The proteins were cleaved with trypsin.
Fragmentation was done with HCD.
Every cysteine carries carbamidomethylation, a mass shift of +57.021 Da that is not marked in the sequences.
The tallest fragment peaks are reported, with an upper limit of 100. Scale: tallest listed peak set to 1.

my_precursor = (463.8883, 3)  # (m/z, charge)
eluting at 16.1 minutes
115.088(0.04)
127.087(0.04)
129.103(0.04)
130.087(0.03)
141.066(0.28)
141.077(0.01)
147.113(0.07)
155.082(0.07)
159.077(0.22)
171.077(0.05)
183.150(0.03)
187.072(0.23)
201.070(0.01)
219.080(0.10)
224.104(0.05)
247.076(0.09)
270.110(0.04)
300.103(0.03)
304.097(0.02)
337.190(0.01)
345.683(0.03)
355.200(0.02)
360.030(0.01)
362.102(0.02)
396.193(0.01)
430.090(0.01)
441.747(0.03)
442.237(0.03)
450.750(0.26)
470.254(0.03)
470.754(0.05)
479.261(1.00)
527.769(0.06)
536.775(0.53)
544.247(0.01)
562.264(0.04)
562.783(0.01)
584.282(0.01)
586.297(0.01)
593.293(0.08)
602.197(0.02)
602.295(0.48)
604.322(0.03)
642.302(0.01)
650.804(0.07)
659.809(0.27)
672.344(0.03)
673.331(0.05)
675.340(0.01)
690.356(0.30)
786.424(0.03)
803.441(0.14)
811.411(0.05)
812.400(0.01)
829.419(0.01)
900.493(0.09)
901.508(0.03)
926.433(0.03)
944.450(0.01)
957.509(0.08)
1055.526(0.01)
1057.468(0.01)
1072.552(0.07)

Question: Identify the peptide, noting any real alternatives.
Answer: ADMDGPLSNRGEK
Posterior probability: 99%

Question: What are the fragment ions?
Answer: {"y9²⁺": 479.261, "y10²⁺": 536.775, "y11²⁺": 602.295, "y6": 690.356, "y12²⁺": 659.809, "y8²⁺": 450.750, "b2": 187.072, "a2": 159.077, "y7": 803.441, "internal DM-CO": 219.080, "y8": 900.493, "internal DM": 247.076, "y9": 957.509, "y11-H2O²⁺": 593.293, "internal GP": 155.082, "y1": 147.113, "y12-H2O²⁺": 650.804, "y10": 1072.552, "y10-H2O²⁺": 527.769, "y6-NH3": 673.331, "internal GP-CO": 127.087, "y1-H2O": 129.103, "internal DGP": 270.110, "y9-H2O²⁺": 470.254, "b3-H2O": 300.103, "y1-NH3": 130.087, "y8-NH3²⁺": 442.237, "y8-H2O²⁺": 441.747, "y6²⁺": 345.683, "y6-H2O": 672.344, "internal GPLS": 355.200, "internal DMD": 362.102, "internal MDG": 304.097, "y5-NH3": 586.297, "b10": 1057.468}

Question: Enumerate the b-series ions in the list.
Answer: b2 and b10.

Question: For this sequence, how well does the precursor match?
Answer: Error in ppm: +5.5 (calculated m/z 463.8858).

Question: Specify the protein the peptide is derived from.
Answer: LIM/homeobox protein Lhx6 (LHX6, Q9UPM6), residues 345 to 357.

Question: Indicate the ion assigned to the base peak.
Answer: At m/z 479.261 the ion is y9²⁺, which denotes the last 9 residues (GPLSNRGEK), charge 2+.